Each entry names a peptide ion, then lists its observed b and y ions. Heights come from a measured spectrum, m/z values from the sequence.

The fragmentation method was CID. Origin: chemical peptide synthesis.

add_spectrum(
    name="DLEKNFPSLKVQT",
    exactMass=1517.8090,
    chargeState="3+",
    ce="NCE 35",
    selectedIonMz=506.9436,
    mz=np.array([700.383,386.732,645.856,747.367,229.118,675.404,422.714,466.230,588.372,600.299,475.287,486.256,581.335,772.456,358.161,374.187]),
    y=np.array([100,69,69,56,38,31,25,19,19,19,12,12,12,12,6,6]),
    annotation=["b12^2","y7^2","y11^2","b6","b2","y6","b7^2","b8^2","y5","b5","y4","b4","y10^2","y7","b3","b6^2"]
)

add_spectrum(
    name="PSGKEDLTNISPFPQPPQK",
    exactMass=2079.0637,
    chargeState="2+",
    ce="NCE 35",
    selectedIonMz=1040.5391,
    mz=np.array([1025.542,1611.801,938.509,1055.537,1142.569,469.277,1353.716,1386.690,1252.668,694.388,1466.800,727.362,1138.625,828.410,1581.827,942.453,614.278,992.013,1710.870,948.497,967.486,841.457,919.986,370.208,372.224,854.931,499.251,597.336,677.362,742.375,806.404,855.938,1239.622,1483.743,1708.854]),
    y=np.array([100,61,56,39,35,34,29,27,26,25,25,16,15,14,14,13,11,10,10,9,9,5,5,3,3,3,2,2,2,2,2,2,2,2,2]),
    annotation=["y9","b15","y8","b10","b11","y4","y12","b13","y11","y6","y13","b7","y10","b8","y14","b9","b6","y18^2","y15","y17^2","b18^2","y7","y16^2","b4","y3","b16^2","b5","y5","y12^2","b14^2","b15^2","y15^2","b12","b14","b16"]
)

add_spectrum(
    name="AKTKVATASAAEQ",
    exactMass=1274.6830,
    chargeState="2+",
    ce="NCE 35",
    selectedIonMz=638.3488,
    mz=np.array([565.314,1129.621,771.472,599.388,1000.579,505.225,929.541,500.793,700.435,576.262,528.350,858.504,602.830,677.310,847.416,276.119,748.347,200.139,538.783,347.156,418.193,429.282,975.511,1076.558]),
    y=np.array([100,57,47,33,33,31,31,29,22,18,16,14,12,12,12,10,10,8,6,4,4,4,4,2]),
    annotation=["b12^2","b12","b8","b6","b11","y5","b10","b11^2","b7","y6","b5","b9","y12^2","y7","y9","y2","y8","b2","y11^2","y3","y4","b4","y10","y11"]
)

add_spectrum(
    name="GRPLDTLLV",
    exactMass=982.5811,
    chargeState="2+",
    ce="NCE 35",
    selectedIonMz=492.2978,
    mz=np.array([433.758,753.425,866.509,231.170,377.216,424.267,463.787,770.466]),
    y=np.array([100,12,6,5,4,4,4,1]),
    annotation=["b8^2","b7","b8","y2","b7^2","b4","y8^2","y7"]
)

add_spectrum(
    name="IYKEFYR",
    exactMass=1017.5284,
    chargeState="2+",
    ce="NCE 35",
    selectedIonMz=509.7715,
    mz=np.array([742.388,614.293,371.698,453.229,485.251,905.452,277.155,534.292,338.182,405.250,844.424,175.119,681.361]),
    y=np.array([100,75,63,51,27,15,12,11,4,3,3,2,2]),
    annotation=["y5","y4","y5^2","y6^2","y3","y6","b2","b4","y2","b3","b6","y1","b5"]
)

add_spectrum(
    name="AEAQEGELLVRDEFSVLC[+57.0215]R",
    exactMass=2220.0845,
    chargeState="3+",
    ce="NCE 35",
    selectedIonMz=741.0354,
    mz=np.array([1011.010,846.941,911.462,975.491,640.824,591.290,697.366,634.334,781.403,753.909,448.234,794.386,720.852,818.430,529.225,837.902,547.302,828.373,1040.526,656.331,887.436,941.457,1025.472,272.124,400.183,598.817,715.289,335.150,586.247,910.445,943.978,1023.994,1075.531,391.205,513.240]),
    y=np.array([100,75,73,35,23,21,21,17,17,16,13,13,11,11,9,9,7,7,7,6,6,6,6,4,4,4,4,3,3,3,2,2,2,1,1]),
    annotation=["y17^2","y14^2","y15^2","y16^2","y10^2","y9^2","y11^2","y5","y6","y12^2","y3","b14^2","b13^2","y13^2","b5","b15^2","y4","b8","b10","b12^2","b16^2","b9","y8","b3","b4","b11^2","b7","y2","b6","y7","b17^2","b18^2","y18^2","y6^2","y8^2"]
)

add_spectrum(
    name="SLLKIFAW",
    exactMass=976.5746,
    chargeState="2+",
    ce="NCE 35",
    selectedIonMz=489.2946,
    mz=np.array([777.466,773.492,205.097,201.123,702.455,276.134,664.382,423.203,314.207,555.386,387.250,442.302,536.287,389.237,332.694]),
    y=np.array([100,77,47,43,36,25,25,13,12,12,11,10,8,5,2]),
    annotation=["y6","b7","y1","b2","b6","y2","y5","y3","b3","b5","b7^2","b4","y4","y6^2","y5^2"]
)

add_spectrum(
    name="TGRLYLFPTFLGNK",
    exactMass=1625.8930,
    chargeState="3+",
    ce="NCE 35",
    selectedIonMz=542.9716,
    mz=np.array([388.719,426.242,776.430,851.477,462.253,704.409,655.369,474.769,525.293,352.708,578.330,679.377,318.177,431.261,598.827,591.325,683.880,740.901,923.499,261.156]),
    y=np.array([100,61,57,52,13,13,9,7,7,5,5,5,4,4,4,3,2,2,2,1]),
    annotation=["y7^2","b7^2","y7","b7","y8^2","b6","b11^2","b8^2","b9^2","b6^2","y5","y6","y3","y4","b10^2","b5","b12^2","b13^2","y8","y2"]
)

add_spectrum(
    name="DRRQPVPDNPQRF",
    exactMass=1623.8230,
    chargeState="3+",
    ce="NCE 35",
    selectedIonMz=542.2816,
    mz=np.array([482.752,661.342,425.238,873.421,486.749,652.329,437.214,547.299,376.712,388.688,730.379,327.178,428.236,450.246,677.355,166.086,214.622,278.651,653.348,776.369,1069.542]),
    y=np.array([100,49,24,18,10,10,6,6,5,5,5,4,4,4,4,2,2,2,2,2,1]),
    annotation=["b8^2","y5","b7^2","y7","y8^2","b11^2","y7^2","y4","b6^2","y6^2","b12^2","b5^2","b3","y3","y11^2","y1","b3^2","b4^2","b5","y6","y9"]
)

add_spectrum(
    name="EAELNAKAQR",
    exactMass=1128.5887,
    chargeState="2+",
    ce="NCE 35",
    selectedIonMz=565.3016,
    mz=np.array([374.215,465.262,573.347,687.390,502.310,400.741,500.780,800.474,557.257,303.178,201.087,344.198,443.214,628.294,330.130,929.516]),
    y=np.array([100,77,69,69,62,54,46,46,38,23,15,15,15,15,8,8]),
    annotation=["y3","y8^2","y5","y6","y4","y7^2","y9^2","y7","b5","y2","b2","y6^2","b4","b6","b3","y8"]
)